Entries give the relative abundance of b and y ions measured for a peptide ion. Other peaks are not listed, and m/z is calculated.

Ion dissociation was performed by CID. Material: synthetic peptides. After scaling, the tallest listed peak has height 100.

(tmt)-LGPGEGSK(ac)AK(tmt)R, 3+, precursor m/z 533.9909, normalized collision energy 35
629.359  100 [y(10)^2], 459.290  83 [y(6)^2], 713.427  43 [b(10)^2], 683.393  35 [b(5)]
499.279  22 [b(8)^2], 600.849  19 [y(9)^2], 343.254  18 [b(1)], 400.276  16 [b(2)]
552.322  15 [y(8)^2], 175.119  11 [y(1)], 523.811  9 [y(7)^2], 554.350  8 [b(4)]
827.446  8 [b(7)], 740.414  7 [b(6)], 387.263  4 [y(4)^2], 430.779  4 [y(5)^2]
497.328  4 [b(3)], 603.414  4 [y(3)], 302.211  3 [y(3)^2], 917.573  2 [y(6)]
997.552  2 [b(8)], 1103.637  2 [y(8)], 773.519  1 [y(4)], 1046.616  1 [y(7)]
1068.589  1 [b(9)]

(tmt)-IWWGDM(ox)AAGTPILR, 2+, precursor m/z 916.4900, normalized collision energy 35
887.461  100 [b(5)], 945.519  38 [y(9)], 343.254  25 [b(1)], 498.340  25 [y(4)]
529.334  25 [b(2)], 715.413  25 [b(3)], 1117.567  25 [y(11)], 1489.726  25 [y(13)]
656.409  12 [y(6)], 1303.646  12 [y(12)]

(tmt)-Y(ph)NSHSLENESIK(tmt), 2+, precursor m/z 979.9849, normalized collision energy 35
948.520  100 [y(6)], 376.276  58 [y(1)], 819.477  46 [y(5)], 576.392  45 [y(3)]
811.334  44 [b(4)], 1148.636  42 [y(8)], 1140.492  31 [b(7)], 1383.578  30 [b(9)]
1061.604  28 [y(7)], 1285.695  18 [y(9)], 587.243  15 [b(2)], 489.360  14 [y(2)]
705.434  14 [y(4)], 898.366  14 [b(5)], 1254.535  14 [b(8)], 473.200  13 [b(1)]
1372.727  12 [y(10)], 1486.770  12 [y(11)], 1583.694  10 [b(11)], 674.275  9 [b(3)]
692.293  6 [b(9)^2], 1470.610  6 [b(10)], 743.889  5 [y(11)^2], 1011.450  5 [b(6)]
570.750  4 [b(7)^2], 735.809  4 [b(10)^2], 686.867  3 [y(10)^2], 643.351  2 [y(9)^2]
792.351  2 [b(11)^2], 531.306  1 [y(7)^2], 627.771  1 [b(8)^2]

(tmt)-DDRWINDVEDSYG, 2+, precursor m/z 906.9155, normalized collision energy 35
744.352  100 [b(10)^2], 869.400  76 [b(12)^2], 572.783  45 [b(7)^2], 787.868  25 [b(11)^2]
1243.627  21 [b(8)], 686.838  11 [b(9)^2], 460.224  9 [b(2)], 1144.558  9 [b(7)]
345.197  7 [b(1)], 622.317  7 [b(8)^2], 1468.634  7 [y(12)], 1353.607  6 [y(11)]
616.325  4 [b(3)], 734.821  4 [y(12)^2], 515.269  3 [b(6)^2], 898.342  3 [y(8)]
1029.531  3 [b(6)], 570.204  2 [y(5)], 802.405  2 [b(4)], 915.489  2 [b(5)]
1372.669  2 [b(9)], 669.273  1 [y(6)], 677.307  1 [y(11)^2], 784.300  1 [y(7)]
1197.506  1 [y(10)], 1487.696  1 [b(10)]

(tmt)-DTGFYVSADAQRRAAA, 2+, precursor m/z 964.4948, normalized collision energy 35
792.400  100 [y(15)^2], 743.427  30 [y(7)], 1185.562  27 [b(9)], 912.466  9 [b(6)]
919.971  9 [b(15)^2], 884.452  7 [b(14)^2], 999.498  7 [b(7)], 770.883  6 [b(12)^2]
813.398  6 [b(5)], 929.491  6 [y(9)], 848.934  4 [b(13)^2], 345.197  3 [b(1)]
650.335  3 [b(4)], 741.876  3 [y(14)^2], 388.230  2 [y(4)], 672.390  2 [y(6)]
858.454  2 [y(8)], 1070.536  2 [b(8)], 1115.592  2 [y(11)], 503.266  1 [b(3)]
713.365  1 [y(13)^2], 1016.523  1 [y(10)], 1583.792  1 [y(15)]

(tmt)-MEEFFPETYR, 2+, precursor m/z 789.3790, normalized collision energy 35
913.433  100 [b(5)], 766.364  53 [b(4)], 619.296  47 [b(3)], 959.462  46 [y(7)]
1139.528  38 [b(7)], 1088.505  36 [y(8)], 665.325  34 [y(5)], 439.230  31 [y(3)]
490.253  30 [b(2)], 1217.547  30 [y(9)], 812.394  19 [y(6)], 361.211  16 [b(1)]
1240.576  10 [b(8)], 1403.639  10 [b(9)], 333.166  9 [y(5)^2], 338.182  4 [y(2)]
1010.485  3 [b(6)], 568.273  2 [y(4)]

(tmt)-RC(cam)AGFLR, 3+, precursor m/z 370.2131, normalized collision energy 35
467.760  100 [b(6)^2], 411.218  76 [b(5)^2], 492.293  76 [y(4)], 175.119  49 [y(1)]
435.271  47 [y(3)], 288.203  36 [y(2)], 362.184  35 [y(6)^2], 563.330  25 [y(5)]
337.684  21 [b(4)^2], 193.639  18 [b(1)^2], 546.302  18 [b(2)], 273.655  17 [b(2)^2]
386.271  12 [b(1)], 821.429  11 [b(5)], 246.650  10 [y(4)^2], 309.173  8 [b(3)^2]
723.361  7 [y(6)], 218.139  4 [y(3)^2], 282.169  3 [y(5)^2], 674.361  1 [b(4)]

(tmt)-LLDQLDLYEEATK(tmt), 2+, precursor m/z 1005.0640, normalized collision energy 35
927.535  100 [b(6)], 571.365  86 [b(3)], 1082.593  59 [y(7)], 969.509  50 [y(6)]
1438.763  49 [y(10)], 806.446  29 [y(5)], 1197.620  29 [y(8)], 1040.619  25 [b(7)]
699.424  24 [b(4)], 548.361  19 [y(3)], 677.403  19 [y(4)], 1203.682  19 [b(8)]
1461.767  19 [b(10)], 1553.790  19 [y(11)], 1332.725  18 [b(9)], 812.508  16 [b(5)]
1310.704  15 [y(9)], 1666.874  15 [y(12)], 343.254  14 [b(1)], 456.338  14 [b(2)]
777.398  13 [y(11)^2], 477.323  10 [y(2)], 376.276  9 [y(1)], 1532.805  9 [b(11)]
1633.852  6 [b(12)], 541.800  2 [y(7)^2], 655.856  2 [y(9)^2]

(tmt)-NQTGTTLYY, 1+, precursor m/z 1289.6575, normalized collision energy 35
1108.584  100 [b(8)], 945.520  74 [b(7)], 832.436  39 [b(6)], 731.389  17 [b(5)]
573.319  9 [b(3)], 472.272  8 [b(2)], 630.341  8 [b(4)], 946.452  4 [y(8)]

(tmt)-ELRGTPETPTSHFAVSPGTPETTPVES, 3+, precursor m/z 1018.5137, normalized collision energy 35
926.991  100 [b(15)^2], 970.965  61 [y(19)^2], 1114.526  29 [y(11)], 859.404  28 [y(8)]
1201.558  24 [y(12)], 431.214  19 [y(4)], 1098.068  14 [b(19)^2], 768.404  12 [b(12)^2]
1261.640  11 [b(22)^2], 841.939  10 [b(13)^2], 877.457  9 [b(14)^2], 1311.711  6 [b(10)]
1291.622  5 [y(25)^2], 506.785  4 [b(7)^2], 532.261  4 [y(5)], 786.467  3 [b(5)]
828.399  3 [y(16)^2], 922.439  3 [y(18)^2], 1185.061  3 [y(23)^2], 1300.627  3 [y(13)]
633.309  2 [y(6)], 685.419  2 [b(4)], 699.875  2 [b(11)^2], 960.452  2 [y(9)]
1086.011  2 [y(21)^2], 1113.610  2 [b(8)], 1371.664  2 [y(14)], 1940.924  2 [y(19)]
359.213  1 [b(1)], 1146.595  1 [b(20)^2], 1213.572  1 [y(24)^2], 1518.732  1 [y(15)]